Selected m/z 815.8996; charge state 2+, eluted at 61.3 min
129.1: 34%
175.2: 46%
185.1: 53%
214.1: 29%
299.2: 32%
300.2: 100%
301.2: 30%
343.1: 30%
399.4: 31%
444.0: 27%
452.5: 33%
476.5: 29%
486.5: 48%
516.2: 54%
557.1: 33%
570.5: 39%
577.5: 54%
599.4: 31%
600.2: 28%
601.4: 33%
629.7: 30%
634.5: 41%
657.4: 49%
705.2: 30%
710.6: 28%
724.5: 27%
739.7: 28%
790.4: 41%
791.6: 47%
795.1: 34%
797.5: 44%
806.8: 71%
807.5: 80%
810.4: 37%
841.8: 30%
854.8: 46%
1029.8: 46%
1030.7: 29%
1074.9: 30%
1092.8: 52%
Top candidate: ALDVGTGYGYGAAM(+15.99)LR, 99%
PTMs: oxidation on M14; Calculated monoisotopic mass: 1629.7821 Da; Bonds covered: 8 of 15; Measured neutral mass: 1629.785 Da; Stretches of unproven order: A1-L2, G5-T6, G7-G9, A12-L15
Labelled peaks:
ion	m/z
y1	175.2
y5	577.5
y6	634.5
y7	797.5
y10	1074.9
b2	185.1
b3	300.2
b4	399.4
precursor-H2O²⁺	806.8

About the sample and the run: The biological source of the sample is Methylorubrum extorquens PA1. Sample details: strain: PA1; material: bacterial cells. Digestion of the proteins employed trypsin. Precursors were fragmented using HCD; instrument: Orbitrap Fusion. Fragment tolerance: 0.5 m/z.